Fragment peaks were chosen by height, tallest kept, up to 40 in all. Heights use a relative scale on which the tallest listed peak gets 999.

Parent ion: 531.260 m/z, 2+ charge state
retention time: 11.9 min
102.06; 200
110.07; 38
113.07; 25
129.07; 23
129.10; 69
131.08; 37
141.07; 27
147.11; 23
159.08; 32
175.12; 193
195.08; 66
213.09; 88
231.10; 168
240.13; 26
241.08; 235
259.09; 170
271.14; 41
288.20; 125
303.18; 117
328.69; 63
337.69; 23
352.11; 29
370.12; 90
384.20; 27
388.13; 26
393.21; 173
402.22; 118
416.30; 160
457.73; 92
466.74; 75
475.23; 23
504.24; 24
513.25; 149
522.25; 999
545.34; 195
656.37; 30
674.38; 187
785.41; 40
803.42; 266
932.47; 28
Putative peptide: EEEEEKIR
Confidence: 50%
Alternatives: EEEEEKLR (50%)
Neutral mass: 1060.505 Da
Interpreted peaks (first sequence):
| m/z | ion |
|---|---|
| 522.25 | precursor-18^2 |
| 803.42 | y6 |
| 241.08 | b2-18 |
| 102.06 | a1 |
| 545.34 | y4 |
| 175.12 | y1 |
| 674.38 | y5 |
| 393.21 | y6-18^2 |
| 259.09 | b2 |
| 231.10 | a2 |
| 416.30 | y3 |
| 288.20 | y2 |
| 402.22 | y6^2 |
| 457.73 | y7-18^2 |
| 370.12 | b3-18 |
| 466.74 | y7^2 |
| 328.69 | y5-18^2 |
| 785.41 | y6-18 |
| 656.37 | y5-18 |
| 932.47 | y7 |
| 388.13 | b3 |
| 337.69 | y5^2 |

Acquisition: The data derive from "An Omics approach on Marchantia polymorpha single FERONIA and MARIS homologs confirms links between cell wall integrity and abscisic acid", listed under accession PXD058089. The biological material was derived from Marchantia polymorpha. Sample details: run type: fraction series; material: thallus with rhizoids; pooled conditions: Tak-1, Tak-2, Mpfer-1, Mpmri-1; extract: strong cation exchange fractionation; fraction: SCX fraction 5. The digesting enzyme was trypsin. Instrument: Q Exactive Plus (fragmentation by HCD).